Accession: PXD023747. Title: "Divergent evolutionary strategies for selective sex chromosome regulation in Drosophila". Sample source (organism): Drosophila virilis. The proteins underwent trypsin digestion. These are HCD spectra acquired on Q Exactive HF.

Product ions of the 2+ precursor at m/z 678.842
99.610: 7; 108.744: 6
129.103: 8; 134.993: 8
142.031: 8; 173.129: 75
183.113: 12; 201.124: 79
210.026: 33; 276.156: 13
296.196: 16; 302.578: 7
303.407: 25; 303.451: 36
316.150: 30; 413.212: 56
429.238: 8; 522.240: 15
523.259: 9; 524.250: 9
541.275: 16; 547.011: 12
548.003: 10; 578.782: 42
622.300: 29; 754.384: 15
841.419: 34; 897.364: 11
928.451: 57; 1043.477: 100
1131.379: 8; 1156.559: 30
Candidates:
* LSLDSSNVQHEK (high)
PTMs: none
Formula: C56H93N17O22
Theoretical neutral mass: 1355.6681 Da
Share of listed intensity explained: 79%
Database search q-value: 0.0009
From protein: Exosome complex exonuclease RRP44 (Dvir\GJ23805, B4LXN5)
Taxon: Drosophila virilis
Precursor neutral mass: 1355.669 Da
Order taken from the database: N7-V8, E11-K12
Annotated peaks:
1043.477  y9
201.124  b2
173.129  a2
928.451  y8
413.212  y3
578.782  y10++
841.419  y7
316.150  internal SLD
1156.559  y10
622.300  y11++
296.196  b3-H2O
541.275  y4
754.384  y6
522.240  y9++
276.156  y2
183.113  b2-H2O
523.259  y4-H2O
524.250  y4-NH3
429.238  b4
129.103  y1-H2O